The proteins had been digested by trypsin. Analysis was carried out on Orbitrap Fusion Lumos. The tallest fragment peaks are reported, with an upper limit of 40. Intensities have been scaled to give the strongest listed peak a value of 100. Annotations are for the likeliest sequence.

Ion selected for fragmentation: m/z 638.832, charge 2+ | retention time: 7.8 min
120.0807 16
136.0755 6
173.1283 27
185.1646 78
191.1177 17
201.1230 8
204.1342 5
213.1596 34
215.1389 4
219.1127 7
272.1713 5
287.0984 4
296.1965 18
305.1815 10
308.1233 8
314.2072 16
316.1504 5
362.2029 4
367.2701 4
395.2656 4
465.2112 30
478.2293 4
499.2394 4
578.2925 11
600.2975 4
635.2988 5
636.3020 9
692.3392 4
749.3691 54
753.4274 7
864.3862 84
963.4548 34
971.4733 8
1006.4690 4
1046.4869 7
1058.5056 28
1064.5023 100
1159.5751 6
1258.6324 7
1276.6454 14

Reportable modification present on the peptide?
Yes, namely carbamidomethylation on C9.

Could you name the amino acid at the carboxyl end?
K (lysine).

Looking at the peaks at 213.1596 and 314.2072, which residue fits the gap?
The gap is 101.0476, which matches threonine (T), residue mass 101.0477.

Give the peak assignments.
y2 = 204.1342; y3 = 305.1815; y4 = 465.2112; y5 = 578.2925; y6 = 692.3392; y8 = 864.3862; y9 = 963.4548; y10 = 1064.5023; b2 = 213.1596; b3 = 314.2072; y10-18 = 1046.4869; y11-18 = 1159.5751; b3-18 = 296.1965; b4-18 = 395.2656; a2 = 185.1646; int(TV-28) = 173.1283; int(TV) = 201.1230; int(IT) = 215.1389; int(DGN) = 287.0984; int(TVD) = 316.1504

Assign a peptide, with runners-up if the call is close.
VITVDGNIC(+57.02)TGK (confidence 0.99)

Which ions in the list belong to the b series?
b2 and b3.

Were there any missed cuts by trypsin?
No.

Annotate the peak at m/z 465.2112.
What appears at m/z 465.2112 is y4, namely the last 4 residues (CTGK), charge 1+.